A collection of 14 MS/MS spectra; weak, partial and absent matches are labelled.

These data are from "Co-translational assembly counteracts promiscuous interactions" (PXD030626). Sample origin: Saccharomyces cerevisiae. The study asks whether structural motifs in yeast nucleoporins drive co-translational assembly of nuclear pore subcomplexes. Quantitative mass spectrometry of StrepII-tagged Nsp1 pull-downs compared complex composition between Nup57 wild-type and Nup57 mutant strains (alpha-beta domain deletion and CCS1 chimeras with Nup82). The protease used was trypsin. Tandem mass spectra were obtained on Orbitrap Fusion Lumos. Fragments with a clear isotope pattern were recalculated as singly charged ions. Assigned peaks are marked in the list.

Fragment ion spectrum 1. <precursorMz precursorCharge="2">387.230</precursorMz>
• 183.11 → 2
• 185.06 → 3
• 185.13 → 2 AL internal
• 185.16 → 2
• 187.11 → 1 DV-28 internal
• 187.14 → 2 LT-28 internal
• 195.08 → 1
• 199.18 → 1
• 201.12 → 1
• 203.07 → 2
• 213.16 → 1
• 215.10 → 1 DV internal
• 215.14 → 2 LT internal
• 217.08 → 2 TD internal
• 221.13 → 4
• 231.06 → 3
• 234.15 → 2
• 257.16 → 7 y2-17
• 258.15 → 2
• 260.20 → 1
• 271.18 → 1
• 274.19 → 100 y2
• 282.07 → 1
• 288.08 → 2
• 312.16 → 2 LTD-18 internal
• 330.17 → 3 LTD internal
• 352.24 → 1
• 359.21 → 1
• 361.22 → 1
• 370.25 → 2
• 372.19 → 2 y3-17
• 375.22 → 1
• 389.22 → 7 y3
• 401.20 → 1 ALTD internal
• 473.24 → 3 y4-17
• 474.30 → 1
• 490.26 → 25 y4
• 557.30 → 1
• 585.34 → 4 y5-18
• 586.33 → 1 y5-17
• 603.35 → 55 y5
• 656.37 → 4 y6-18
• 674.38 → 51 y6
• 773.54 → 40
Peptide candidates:
* VALTDVR (0.95)
Elemental formula: C33H60N10O11; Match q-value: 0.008; From protein: Periodic tryptophan protein 1 (PWP1, P21304)

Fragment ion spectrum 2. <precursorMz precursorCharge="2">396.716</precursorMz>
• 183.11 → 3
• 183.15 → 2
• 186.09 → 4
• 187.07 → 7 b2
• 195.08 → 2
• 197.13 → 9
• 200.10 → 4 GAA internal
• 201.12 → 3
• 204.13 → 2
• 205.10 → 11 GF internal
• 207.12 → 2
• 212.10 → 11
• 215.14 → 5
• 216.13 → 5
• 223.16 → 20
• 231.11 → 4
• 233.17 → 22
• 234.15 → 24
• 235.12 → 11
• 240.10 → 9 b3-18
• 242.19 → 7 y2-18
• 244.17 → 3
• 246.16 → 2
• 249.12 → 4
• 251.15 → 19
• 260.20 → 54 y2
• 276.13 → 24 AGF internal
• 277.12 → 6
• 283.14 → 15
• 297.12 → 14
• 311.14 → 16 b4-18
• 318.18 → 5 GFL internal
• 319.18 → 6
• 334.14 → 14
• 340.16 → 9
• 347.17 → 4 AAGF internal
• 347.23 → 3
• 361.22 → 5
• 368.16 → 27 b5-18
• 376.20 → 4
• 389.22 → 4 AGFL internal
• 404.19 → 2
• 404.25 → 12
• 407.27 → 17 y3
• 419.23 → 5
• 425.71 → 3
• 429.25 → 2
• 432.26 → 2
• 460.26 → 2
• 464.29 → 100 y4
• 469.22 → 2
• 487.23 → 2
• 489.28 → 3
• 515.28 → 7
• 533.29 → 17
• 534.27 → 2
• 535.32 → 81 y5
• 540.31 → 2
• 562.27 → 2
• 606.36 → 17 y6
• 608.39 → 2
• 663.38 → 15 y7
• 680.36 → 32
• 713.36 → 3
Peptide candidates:
* EGAAGFLK (0.95)
Elemental formula: C36H57N9O11; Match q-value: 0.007; From protein: Intermembrane lipid transfer protein VPS13 (VPS13, Q07878)

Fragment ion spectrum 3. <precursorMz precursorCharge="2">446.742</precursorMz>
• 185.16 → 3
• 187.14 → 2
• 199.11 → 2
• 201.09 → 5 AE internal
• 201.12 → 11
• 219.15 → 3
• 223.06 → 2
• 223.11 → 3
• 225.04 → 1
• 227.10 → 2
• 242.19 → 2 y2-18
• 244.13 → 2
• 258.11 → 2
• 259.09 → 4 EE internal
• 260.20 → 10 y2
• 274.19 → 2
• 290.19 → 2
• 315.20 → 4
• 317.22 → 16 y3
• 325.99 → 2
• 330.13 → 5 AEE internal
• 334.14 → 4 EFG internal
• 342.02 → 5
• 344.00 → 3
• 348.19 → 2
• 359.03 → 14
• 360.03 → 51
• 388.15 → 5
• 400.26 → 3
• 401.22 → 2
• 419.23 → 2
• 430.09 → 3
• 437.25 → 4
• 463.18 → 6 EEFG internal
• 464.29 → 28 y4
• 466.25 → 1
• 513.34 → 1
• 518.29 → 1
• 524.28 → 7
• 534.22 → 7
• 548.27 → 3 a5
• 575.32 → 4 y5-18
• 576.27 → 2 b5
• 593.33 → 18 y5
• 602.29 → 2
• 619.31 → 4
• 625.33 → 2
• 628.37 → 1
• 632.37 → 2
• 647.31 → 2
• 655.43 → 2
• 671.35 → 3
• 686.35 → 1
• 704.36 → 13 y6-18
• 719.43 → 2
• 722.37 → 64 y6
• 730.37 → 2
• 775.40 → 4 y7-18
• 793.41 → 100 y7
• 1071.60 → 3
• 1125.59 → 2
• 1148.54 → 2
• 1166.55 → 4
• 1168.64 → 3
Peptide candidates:
* VAEEFGIK (0.98)
Elemental formula: C41H65N9O13; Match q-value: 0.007; From protein: Glutamine synthetase (GLN1, P32288)

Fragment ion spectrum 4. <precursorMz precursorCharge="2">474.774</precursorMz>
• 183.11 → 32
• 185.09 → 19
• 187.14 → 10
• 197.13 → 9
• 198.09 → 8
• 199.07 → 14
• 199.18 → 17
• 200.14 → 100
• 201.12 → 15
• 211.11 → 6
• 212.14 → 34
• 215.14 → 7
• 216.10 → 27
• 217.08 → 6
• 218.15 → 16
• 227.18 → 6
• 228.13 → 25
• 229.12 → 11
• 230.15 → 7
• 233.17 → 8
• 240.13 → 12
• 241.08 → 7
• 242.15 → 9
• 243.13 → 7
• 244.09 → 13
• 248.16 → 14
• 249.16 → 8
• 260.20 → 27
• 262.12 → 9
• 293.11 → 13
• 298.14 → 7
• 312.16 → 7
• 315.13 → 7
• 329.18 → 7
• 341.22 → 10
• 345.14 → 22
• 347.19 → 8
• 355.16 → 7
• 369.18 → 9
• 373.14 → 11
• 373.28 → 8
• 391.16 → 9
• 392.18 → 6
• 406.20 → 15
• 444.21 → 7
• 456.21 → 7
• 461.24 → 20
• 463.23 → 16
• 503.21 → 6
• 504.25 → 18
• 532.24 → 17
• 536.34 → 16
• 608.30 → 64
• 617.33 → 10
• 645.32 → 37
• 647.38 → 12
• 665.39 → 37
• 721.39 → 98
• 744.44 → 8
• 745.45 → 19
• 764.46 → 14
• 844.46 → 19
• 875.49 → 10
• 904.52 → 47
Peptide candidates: unassigned

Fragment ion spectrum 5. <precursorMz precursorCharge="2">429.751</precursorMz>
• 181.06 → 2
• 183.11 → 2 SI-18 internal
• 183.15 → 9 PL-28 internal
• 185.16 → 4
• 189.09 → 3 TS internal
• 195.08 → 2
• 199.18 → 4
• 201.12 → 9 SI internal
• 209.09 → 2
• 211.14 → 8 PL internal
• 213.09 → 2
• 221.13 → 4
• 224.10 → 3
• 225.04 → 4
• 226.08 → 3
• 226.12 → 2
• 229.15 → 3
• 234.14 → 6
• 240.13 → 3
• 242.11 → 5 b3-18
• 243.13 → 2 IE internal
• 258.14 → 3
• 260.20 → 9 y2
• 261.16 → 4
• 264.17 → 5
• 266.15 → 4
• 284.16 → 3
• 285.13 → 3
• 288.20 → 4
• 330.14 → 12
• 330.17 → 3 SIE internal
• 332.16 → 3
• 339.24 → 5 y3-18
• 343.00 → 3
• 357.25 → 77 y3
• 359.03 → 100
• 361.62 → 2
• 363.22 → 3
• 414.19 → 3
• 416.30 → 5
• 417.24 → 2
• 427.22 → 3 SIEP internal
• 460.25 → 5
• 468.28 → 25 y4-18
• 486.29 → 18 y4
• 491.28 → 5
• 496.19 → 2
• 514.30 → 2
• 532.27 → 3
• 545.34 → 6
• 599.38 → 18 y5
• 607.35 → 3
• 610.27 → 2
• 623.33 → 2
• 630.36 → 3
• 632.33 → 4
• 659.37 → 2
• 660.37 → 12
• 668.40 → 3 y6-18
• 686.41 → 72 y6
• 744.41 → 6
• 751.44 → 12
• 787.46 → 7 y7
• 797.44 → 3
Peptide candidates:
* ATSIEPLK (0.98)
Elemental formula: C38H67N9O13; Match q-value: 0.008; From protein: General negative regulator of transcription subunit 1 (CDC39, P25655)

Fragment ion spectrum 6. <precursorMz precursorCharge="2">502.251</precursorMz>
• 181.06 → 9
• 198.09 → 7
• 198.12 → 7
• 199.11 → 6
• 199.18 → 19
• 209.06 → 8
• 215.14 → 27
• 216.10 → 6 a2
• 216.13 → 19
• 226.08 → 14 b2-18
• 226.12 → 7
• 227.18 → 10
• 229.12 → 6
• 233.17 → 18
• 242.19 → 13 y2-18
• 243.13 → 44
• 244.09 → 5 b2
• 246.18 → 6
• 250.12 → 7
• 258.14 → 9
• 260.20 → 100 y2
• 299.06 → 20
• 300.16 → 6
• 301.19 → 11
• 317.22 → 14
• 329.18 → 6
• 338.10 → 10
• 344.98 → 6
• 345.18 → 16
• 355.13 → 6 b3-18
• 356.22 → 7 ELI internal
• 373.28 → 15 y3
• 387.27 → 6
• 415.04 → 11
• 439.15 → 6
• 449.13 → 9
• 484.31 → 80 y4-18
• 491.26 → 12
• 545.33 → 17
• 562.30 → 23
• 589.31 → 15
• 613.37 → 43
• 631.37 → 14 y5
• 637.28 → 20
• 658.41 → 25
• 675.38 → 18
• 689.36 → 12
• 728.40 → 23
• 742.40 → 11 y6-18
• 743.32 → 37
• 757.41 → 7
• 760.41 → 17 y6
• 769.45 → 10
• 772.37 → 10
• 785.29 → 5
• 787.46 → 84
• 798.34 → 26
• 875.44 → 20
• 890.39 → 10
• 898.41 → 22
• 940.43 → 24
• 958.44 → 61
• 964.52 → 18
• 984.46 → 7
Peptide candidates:
* ENEEELIK (0.85)
Elemental formula: C42H70N10O18; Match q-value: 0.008; From protein: E3 ubiquitin-protein ligase BRE1 (BRE1, Q07457)

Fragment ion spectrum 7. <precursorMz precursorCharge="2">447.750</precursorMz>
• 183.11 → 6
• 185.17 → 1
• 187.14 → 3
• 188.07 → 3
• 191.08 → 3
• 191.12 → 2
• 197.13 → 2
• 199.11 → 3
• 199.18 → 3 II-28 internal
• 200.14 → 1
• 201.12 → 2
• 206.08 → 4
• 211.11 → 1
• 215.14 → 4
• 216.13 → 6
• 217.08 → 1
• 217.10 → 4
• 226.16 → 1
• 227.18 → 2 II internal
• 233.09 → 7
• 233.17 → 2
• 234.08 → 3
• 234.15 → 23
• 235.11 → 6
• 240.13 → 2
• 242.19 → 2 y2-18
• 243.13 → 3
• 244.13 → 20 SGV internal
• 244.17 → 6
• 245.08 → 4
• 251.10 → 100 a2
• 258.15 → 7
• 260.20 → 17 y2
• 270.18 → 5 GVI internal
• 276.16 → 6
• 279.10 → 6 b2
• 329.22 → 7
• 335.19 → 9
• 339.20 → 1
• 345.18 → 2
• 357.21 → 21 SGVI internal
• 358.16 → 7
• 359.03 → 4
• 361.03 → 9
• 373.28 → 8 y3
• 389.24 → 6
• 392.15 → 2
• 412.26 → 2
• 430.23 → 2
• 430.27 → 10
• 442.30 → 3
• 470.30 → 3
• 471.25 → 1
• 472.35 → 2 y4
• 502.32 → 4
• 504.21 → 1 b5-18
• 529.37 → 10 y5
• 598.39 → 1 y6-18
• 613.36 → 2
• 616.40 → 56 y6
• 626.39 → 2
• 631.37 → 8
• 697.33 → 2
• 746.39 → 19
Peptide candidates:
* DYSGVIIK (0.90)
Elemental formula: C41H67N9O13; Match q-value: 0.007; From protein: Protein YIM1 (YIM1, P28625)

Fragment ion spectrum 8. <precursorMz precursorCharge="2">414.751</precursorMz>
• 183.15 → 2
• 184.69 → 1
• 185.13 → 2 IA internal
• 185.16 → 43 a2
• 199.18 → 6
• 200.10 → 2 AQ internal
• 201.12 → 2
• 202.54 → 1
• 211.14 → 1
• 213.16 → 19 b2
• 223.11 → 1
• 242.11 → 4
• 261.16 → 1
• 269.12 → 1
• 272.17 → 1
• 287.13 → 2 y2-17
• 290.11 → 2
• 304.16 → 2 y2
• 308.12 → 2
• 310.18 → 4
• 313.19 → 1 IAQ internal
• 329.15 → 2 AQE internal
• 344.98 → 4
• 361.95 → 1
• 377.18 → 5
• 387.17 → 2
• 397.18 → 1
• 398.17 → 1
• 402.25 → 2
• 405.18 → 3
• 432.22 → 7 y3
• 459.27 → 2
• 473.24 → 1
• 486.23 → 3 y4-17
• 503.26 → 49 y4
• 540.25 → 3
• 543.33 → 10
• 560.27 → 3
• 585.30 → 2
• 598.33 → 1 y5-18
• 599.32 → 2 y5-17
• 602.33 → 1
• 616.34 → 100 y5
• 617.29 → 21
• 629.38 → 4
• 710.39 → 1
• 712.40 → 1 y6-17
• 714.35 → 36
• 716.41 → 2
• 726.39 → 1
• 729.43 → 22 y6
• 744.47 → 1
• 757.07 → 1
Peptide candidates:
* VLIAQER (0.90)
Elemental formula: C36H65N11O11; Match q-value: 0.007; From protein: DNA-directed RNA polymerase II subunit RPB2 (RPB2, P08518)

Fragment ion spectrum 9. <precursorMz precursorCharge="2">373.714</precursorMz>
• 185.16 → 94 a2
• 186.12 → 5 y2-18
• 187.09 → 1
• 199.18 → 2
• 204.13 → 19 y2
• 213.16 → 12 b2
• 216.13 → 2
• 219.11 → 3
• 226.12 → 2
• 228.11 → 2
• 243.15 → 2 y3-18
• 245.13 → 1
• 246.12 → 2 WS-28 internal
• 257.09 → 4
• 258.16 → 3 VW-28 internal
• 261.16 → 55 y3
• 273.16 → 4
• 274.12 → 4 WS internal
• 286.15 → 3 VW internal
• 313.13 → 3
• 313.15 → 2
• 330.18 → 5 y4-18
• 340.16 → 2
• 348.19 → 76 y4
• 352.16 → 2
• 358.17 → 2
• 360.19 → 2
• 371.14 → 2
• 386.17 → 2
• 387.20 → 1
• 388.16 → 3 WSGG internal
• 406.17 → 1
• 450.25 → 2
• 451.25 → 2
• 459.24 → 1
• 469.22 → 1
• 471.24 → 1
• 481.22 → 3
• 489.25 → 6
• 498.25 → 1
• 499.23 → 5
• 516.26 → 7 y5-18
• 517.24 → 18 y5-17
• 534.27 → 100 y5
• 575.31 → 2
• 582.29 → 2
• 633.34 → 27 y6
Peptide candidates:
* LVWSGGK (0.90)
Elemental formula: C35H55N9O9; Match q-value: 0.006; From protein: Coatomer subunit beta' (SEC27, P41811)

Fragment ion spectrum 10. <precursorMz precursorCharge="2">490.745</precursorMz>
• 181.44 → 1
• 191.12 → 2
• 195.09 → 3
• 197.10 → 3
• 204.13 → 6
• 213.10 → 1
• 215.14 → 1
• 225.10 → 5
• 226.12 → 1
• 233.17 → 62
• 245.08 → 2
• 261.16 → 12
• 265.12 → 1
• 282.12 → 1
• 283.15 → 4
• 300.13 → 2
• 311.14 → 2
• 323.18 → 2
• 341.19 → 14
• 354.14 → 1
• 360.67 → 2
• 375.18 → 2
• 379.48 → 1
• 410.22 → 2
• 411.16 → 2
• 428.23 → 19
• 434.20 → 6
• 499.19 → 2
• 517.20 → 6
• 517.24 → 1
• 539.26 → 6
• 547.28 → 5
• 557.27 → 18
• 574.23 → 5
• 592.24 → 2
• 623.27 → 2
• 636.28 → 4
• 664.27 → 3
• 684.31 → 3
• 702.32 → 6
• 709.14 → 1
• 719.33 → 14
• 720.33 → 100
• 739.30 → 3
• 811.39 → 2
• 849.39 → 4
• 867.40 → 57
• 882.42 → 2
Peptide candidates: unassigned

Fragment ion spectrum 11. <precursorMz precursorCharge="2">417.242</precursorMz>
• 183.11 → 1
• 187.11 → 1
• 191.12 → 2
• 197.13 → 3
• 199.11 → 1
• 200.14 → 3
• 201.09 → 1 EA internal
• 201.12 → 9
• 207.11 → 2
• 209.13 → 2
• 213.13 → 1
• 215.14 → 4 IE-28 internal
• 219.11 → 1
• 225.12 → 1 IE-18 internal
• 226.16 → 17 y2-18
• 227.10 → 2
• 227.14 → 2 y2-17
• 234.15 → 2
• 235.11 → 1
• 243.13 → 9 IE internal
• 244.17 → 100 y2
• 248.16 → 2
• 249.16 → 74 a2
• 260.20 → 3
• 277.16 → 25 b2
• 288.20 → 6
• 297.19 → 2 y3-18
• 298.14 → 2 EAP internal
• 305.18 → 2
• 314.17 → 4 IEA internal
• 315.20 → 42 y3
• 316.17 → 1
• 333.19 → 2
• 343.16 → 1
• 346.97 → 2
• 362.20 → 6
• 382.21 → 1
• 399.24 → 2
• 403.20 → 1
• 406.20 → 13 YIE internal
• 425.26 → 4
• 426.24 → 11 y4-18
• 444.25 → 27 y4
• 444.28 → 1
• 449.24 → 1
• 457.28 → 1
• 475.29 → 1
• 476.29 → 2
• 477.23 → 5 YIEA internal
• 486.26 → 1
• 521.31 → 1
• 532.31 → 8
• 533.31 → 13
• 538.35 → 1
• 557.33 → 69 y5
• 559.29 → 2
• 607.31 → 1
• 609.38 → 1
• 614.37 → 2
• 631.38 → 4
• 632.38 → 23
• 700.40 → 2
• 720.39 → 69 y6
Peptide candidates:
* IYIEAPK (0.90)
Elemental formula: C40H64N8O11; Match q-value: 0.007; From protein: Transcription elongation factor SPT5 (SPT5, P27692)

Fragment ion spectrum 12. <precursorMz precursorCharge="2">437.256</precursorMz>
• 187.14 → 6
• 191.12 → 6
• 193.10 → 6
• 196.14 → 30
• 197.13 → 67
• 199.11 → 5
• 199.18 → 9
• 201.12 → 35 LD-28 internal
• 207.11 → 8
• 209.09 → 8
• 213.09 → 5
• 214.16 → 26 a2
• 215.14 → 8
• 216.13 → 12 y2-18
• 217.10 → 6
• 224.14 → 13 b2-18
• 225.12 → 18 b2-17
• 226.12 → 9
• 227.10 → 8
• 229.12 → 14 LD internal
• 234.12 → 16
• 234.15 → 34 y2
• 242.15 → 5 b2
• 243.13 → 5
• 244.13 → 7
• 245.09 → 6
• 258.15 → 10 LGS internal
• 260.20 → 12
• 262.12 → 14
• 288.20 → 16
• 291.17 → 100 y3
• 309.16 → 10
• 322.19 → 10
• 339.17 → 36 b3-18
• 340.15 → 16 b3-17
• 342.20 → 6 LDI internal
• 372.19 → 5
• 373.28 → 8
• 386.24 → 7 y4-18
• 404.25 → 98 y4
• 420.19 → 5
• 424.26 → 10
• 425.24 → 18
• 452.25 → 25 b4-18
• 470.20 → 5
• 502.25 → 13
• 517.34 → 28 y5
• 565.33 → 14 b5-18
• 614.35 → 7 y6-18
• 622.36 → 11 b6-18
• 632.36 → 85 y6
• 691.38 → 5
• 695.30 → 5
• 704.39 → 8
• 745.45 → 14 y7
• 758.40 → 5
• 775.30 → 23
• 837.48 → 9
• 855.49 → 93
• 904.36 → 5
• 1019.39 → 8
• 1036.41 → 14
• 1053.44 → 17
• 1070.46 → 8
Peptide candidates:
* QLDILGSK (0.98)
Elemental formula: C38H68N10O13; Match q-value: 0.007; From protein: Pumilio homology domain family member 4 (PUF4, P25339)

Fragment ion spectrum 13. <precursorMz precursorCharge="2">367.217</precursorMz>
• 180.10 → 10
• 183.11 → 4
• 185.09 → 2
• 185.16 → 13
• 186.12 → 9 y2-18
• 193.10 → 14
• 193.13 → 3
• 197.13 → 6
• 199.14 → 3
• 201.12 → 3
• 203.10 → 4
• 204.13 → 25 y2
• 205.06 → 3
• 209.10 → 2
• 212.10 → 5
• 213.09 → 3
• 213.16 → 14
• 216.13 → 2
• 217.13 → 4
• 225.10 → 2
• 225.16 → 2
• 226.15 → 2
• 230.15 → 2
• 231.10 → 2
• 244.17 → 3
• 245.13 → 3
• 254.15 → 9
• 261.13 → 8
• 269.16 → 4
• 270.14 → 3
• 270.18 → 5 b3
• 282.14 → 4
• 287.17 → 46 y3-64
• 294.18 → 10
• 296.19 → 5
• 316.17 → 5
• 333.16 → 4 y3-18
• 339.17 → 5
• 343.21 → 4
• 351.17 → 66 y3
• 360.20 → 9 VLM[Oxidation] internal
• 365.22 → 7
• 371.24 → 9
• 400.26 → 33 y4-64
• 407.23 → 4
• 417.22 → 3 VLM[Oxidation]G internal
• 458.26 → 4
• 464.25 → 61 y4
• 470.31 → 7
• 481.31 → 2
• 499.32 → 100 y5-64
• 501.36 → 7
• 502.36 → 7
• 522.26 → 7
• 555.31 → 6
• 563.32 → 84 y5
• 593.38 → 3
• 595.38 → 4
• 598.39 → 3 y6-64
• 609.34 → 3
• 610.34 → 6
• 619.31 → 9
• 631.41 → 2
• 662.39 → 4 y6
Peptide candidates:
* AVVLM[Oxidation]GK (0.90)
Elemental formula: C32H60N8O9S; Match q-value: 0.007; From protein: Large ribosomal subunit protein uL10 (RPP0, P05317)

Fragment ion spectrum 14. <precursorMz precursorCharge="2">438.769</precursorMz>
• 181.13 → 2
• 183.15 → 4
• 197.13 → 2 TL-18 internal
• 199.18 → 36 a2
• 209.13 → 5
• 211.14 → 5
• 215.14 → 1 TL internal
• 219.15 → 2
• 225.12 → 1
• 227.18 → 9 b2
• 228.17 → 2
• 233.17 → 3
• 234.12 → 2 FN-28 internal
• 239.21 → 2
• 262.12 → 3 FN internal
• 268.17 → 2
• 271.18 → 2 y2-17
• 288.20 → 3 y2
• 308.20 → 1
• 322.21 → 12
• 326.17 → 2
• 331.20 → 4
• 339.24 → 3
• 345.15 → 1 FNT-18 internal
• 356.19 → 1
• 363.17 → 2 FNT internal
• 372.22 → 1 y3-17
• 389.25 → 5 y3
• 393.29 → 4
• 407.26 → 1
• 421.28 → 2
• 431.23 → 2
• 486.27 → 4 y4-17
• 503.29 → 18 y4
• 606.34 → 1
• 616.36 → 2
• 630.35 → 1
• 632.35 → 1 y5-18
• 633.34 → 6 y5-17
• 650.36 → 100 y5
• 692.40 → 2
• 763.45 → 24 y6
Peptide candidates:
* LLFNTLR (0.95)
Elemental formula: C41H69N11O10; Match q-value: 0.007; From protein: Nucleolar pre-ribosomal-associated protein 1 (URB1, P34241)